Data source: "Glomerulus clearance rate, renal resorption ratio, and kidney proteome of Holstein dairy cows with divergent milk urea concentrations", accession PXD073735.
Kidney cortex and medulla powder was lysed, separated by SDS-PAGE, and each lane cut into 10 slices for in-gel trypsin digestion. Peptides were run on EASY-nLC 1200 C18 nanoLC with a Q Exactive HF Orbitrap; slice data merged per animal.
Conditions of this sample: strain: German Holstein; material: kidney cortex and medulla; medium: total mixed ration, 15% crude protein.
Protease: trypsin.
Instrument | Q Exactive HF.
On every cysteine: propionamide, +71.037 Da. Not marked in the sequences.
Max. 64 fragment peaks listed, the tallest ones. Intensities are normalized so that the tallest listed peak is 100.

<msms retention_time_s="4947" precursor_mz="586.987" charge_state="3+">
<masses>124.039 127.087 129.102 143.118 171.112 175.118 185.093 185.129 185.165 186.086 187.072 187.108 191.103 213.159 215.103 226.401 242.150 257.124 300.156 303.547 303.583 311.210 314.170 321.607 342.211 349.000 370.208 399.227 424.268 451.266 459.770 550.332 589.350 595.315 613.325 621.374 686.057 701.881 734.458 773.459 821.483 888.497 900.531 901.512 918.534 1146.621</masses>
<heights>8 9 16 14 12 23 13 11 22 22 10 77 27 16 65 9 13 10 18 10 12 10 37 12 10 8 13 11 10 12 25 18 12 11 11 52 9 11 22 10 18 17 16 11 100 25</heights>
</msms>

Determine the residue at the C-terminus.
It is arginine (R).

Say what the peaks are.
- internal AV-28, 143.12
- internal AV, 171.11
- y_1, 175.12
- internal PS, 185.09
- internal LA, 185.13
- internal VL-28, 185.17
- internal AD, 187.07
- a_2, 187.11
- internal VL, 213.16
- b_2, 215.10
- internal LAD, 300.16
- b_3, 314.17
- y_3, 451.27
- y_8(2+), 459.77
- y_4, 550.33
- b_6-18, 595.32
- b_6, 613.33
- y_5, 621.37
- y_6, 734.46
- y_7, 821.48
- y_8-18, 900.53
- y_8-17, 901.51
- y_8, 918.53
- y_10, 1146.62

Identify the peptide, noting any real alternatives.
DVVLADPMPSLAVYLR - high, 99%

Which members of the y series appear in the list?
y1, y3, y4, y5, y6, y7, y8 and y10.